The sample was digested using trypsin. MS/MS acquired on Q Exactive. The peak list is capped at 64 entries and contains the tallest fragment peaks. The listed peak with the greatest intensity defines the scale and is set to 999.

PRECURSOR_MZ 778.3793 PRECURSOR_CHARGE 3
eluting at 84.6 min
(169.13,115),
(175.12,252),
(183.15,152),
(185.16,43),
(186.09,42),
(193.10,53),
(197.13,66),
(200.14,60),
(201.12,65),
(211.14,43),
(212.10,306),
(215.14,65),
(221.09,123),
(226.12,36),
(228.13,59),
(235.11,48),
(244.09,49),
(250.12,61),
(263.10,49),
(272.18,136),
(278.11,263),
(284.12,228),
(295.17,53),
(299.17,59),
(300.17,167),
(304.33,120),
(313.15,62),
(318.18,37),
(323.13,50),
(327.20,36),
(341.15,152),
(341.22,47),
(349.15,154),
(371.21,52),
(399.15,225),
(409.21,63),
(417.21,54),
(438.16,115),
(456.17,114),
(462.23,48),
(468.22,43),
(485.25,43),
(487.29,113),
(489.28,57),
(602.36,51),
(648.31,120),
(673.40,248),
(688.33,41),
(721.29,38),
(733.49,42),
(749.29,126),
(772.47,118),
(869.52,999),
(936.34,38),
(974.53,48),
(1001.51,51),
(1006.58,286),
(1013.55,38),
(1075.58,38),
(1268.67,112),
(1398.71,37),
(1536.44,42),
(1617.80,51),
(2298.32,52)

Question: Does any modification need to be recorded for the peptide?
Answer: No, none.

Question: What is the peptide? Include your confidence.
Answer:
* GPGEDFIGYEFDHPVAINSIR (prob. 99%)

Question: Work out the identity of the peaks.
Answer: [(175.12, "y1+"), (489.28, "y4+"), (602.36, "y5+"), (673.40, "y6+"), (772.47, "y7+"), (869.52, "y8+"), (1006.58, "y9+"), (1268.67, "y11+"), (1617.80, "y14+"), (212.10, "b3+"), (341.15, "b4+"), (456.17, "b5+"), (323.13, "b4-H2O+"), (438.16, "b5-H2O+"), (313.15, "a4+"), (169.13, "PV-CO internal"), (193.10, "GY-CO internal"), (197.13, "PV internal"), (200.14, "IN-CO internal"), (201.12, "SI internal"), (221.09, "GY internal"), (228.13, "IN internal"), (235.11, "DF-CO internal"), (263.10, "DF internal"), (284.12, "PGE internal"), (299.17, "AIN internal"), (318.18, "FIG internal"), (399.15, "PGED internal")]